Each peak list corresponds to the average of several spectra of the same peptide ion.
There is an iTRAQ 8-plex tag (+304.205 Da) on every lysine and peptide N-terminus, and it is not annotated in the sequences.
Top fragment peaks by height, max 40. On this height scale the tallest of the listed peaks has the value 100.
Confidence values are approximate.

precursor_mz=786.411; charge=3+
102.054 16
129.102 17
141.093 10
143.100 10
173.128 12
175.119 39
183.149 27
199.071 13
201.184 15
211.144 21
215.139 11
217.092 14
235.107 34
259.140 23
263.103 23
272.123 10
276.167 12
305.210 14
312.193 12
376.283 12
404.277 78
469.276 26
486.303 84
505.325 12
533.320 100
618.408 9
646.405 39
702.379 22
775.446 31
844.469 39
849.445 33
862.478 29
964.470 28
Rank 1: VEIESLFDGVDFSEPLTR, probability 99%
Chemical formula: C99[13C]7H165N24[15N]O35 | Share of listed intensity explained: 91% | Order not fixed by the main ion series: L6-V10, S13-E14, P15-L16
Annotation:
* 175.119 = y1
* 276.167 = y2
* 486.303 = y4
* 702.379 = y6
* 849.445 = y7
* 964.470 = y8
* 404.277 = b1
* 533.320 = b2
* 646.405 = b3
* 775.446 = b4
* 862.478 = b5
* 259.140 = y2-NH3
* 469.276 = y4-NH3
* 844.469 = b5-H2O
* 376.283 = a1
* 505.325 = a2
* 618.408 = a3
* 183.149 = internal PL-CO
* 211.144 = internal PL
* 215.139 = internal LT
* 217.092 = internal FS-H2O
* 235.107 = internal FS
* 263.103 = internal FD
* 272.123 = internal DGV
* 312.193 = internal PLT
* 102.054 = immonium E
* 305.210 = cleaved tag

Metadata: Sample species: Arabidopsis thaliana. The data were collected using HCD fragmentation.